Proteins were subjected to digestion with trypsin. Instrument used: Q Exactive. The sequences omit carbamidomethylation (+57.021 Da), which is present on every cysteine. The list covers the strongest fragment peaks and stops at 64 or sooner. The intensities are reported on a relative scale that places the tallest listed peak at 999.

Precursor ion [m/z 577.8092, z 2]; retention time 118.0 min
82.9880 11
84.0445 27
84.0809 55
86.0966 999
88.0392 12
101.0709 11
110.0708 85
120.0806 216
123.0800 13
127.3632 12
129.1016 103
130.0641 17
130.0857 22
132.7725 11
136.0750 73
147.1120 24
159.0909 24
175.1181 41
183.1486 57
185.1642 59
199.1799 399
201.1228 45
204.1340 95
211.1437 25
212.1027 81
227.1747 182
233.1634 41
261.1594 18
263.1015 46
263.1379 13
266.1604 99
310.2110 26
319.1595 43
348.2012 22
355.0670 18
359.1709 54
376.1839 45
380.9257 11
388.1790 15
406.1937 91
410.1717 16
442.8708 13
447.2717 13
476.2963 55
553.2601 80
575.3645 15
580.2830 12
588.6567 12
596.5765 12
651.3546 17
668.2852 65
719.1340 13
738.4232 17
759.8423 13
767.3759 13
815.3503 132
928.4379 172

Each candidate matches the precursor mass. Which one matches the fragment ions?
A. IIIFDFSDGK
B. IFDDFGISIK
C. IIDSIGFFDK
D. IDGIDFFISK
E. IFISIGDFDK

Chosen: A (IIIFDFSDGK). Compare the matched b and y ions: 9 for A, 3 for B, 3 for C, 1 for D and 2 for E.

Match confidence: almost certain, 99%
Marked peaks:
86.0966 → Imm-L/I
199.1799 → a2
120.0806 → Imm-F
227.1747 → b2
928.4379 → y8
815.3503 → y7
129.1016 → y1-H2O
204.1340 → y2
406.1937 → y4
553.2601 → y5
668.2852 → y6
84.0809 → Imm-K-NH3
263.1015 → int. FD
376.1839 → int. IFD
319.1595 → y3
233.1634 → int. IF-CO
147.1120 → y1
130.0857 → y1-NH3
261.1594 → int. IF
410.1717 → int. FDF
388.1790 → y4-H2O
88.0392 → Imm-D